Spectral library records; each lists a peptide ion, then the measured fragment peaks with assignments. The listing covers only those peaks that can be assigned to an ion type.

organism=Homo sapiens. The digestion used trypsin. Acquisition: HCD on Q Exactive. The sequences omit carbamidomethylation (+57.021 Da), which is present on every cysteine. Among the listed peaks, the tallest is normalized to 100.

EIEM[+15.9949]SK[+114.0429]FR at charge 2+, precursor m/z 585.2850
* 102.056=29 "a1"
* 175.119=35 "y1"
* 215.139=100 "a2"
* 225.124=26 "b2-H2O"
* 243.134=17 "b2"
* 259.075=14 "int EM[+15.9949]-H2O"
* 277.086=14 "int EM[+15.9949]"
* 317.178=6 "y4-H2O 2+"
* 322.188=52 "y2"
* 354.166=15 "b3-H2O"
* 455.217=14 "y6-H2O 2+"
* 564.327=18 "y3"
* 633.349=11 "y4-H2O"
* 651.359=60 "y4"
* 734.397=26 "y5-CH4SO"
* 798.394=18 "y5"
* 863.439=39 "y6-CH4SO"
* 927.438=24 "y6"
Confidence in the match: secure, 99%